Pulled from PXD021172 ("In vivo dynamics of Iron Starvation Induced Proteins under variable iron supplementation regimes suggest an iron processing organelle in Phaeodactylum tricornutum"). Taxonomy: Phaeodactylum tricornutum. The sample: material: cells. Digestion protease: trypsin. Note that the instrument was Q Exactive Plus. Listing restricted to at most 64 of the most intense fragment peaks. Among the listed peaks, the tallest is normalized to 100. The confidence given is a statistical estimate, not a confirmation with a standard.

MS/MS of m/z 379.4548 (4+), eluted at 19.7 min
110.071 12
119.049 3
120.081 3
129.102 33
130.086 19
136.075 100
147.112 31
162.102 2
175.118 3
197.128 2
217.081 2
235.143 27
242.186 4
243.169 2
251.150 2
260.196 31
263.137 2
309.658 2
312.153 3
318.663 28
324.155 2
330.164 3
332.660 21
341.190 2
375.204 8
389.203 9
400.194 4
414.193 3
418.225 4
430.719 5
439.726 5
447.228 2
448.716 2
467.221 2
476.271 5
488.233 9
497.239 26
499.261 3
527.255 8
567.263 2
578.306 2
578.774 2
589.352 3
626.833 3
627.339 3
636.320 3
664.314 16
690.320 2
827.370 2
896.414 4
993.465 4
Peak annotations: y1 = 147.112, y2 = 260.196, y4 = 476.271, y5 = 589.352, y10++ = 578.306, y11++ = 626.833, y11+++ = 418.225, b2 = 263.137, y1-H2O = 129.102, y1-NH3 = 130.086, y2-H2O = 242.186, y2-NH3 = 243.169, a2 = 235.143, internal TD = 217.081, internal HL = 251.150, internal LTD-H2O = 312.153, internal LTD = 330.164, internal PSR = 341.190, internal HLTD = 467.221, internal PSRGE = 527.255, internal PSRGEH = 664.314, H immonium = 110.071, Y immonium = 136.075, y11++ isotope = 627.339
Candidate peptides:
1. VYPSRGEHLTDLK | secure, 99%
PTMs: none
Calculated monoisotopic mass: 1513.7889 Da
Matched intensity: 67%
Organism: Phaeodactylum tricornutum
Neutral mass: 1513.790 Da
Stretches of unproven order: V1-Y2, S4-H8, T10-D11